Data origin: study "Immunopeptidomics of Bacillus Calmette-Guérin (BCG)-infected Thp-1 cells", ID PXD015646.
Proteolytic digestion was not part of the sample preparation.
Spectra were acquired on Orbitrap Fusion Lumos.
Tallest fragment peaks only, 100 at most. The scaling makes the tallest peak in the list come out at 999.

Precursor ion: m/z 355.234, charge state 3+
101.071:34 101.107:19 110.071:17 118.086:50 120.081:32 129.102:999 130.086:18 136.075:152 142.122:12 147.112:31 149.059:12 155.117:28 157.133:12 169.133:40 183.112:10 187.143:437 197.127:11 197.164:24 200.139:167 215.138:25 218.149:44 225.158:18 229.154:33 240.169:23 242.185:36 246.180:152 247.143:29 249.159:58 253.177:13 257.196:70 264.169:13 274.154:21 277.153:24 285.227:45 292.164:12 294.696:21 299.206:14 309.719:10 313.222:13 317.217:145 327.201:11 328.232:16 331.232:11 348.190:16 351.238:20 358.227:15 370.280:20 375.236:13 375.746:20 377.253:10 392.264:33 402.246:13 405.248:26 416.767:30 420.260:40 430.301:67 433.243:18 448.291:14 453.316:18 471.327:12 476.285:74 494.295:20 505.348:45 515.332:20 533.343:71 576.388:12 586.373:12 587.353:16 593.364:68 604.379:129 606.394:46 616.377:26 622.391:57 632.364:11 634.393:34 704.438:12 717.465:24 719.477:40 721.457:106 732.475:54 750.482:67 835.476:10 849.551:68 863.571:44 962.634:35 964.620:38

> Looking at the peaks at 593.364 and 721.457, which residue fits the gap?
The spacing comes out at 128.093. That corresponds to lysine (K), residue mass 128.095.

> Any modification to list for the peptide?
None to report.

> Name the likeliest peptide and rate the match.
TLKKYIAKV
Match confidence: 0.99
Other contenders: none in contention

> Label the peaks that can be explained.
101.107 is immonium K; 118.086 is y1; 136.075 is immonium Y; 187.143 is a2; 197.127 is b2-18; 215.138 is b2; 229.154 is y2-17; 246.180 is y2; 299.206 is y3-18; 313.222 is int IAK; 317.217 is y3; 348.190 is int YIA; 370.280 is int LKK; 405.248 is int KYI; 416.767 is y7-17^2+; 420.260 is int KKY; 430.301 is y4; 453.316 is b4-18; 471.327 is b4; 476.285 is int KYIA; 533.343 is int LKKY; 593.364 is y5; 606.394 is a5; 616.377 is b5-18; 634.393 is b5; 704.438 is y6-17; 721.457 is y6; 849.551 is y7; 962.634 is y8

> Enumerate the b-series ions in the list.
b2, b4 and b5.

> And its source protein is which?
Ankyrin repeat domain-containing protein 45 (ANKRD45, Q5TZF3, Homo sapiens), residues 170 to 178.

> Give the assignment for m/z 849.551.
The ion at m/z 849.551 is y7, corresponding to the last 7 residues (KKYIAKV), charge 1+.

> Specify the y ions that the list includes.
y1, y2, y3, y4, y5, y6, y7 and y8.